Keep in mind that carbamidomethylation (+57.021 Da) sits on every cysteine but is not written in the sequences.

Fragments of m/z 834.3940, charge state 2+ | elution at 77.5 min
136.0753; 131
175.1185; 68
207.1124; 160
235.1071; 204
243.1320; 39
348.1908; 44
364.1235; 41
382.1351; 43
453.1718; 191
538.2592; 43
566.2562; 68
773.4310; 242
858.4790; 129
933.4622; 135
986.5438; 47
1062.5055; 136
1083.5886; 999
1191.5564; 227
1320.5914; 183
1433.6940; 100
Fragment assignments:
y1 +R: 175.1185
y6: 773.4310
y7 +C: 933.4622
y8 +E: 1062.5055
y9 +E: 1191.5564
y10 +E: 1320.5914
b2 +AY: 235.1071
b3 +L: 348.1908
a2: 207.1124
internal LE: 243.1320
immonium Y: 136.0753
Sequence: AYLEEECPEMLKR
Conf.: very strong
Molecular formula: C71H114N18O24S2
Mass error: +2.4 ppm
Share of listed intensity explained: 49%
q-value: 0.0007
Precursor neutral mass: 1666.773 Da
Order not fixed by the main ion series: A1-Y2, P8-K12

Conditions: For digestion, trypsin was used. The instrument in this experiment was Q Exactive Plus.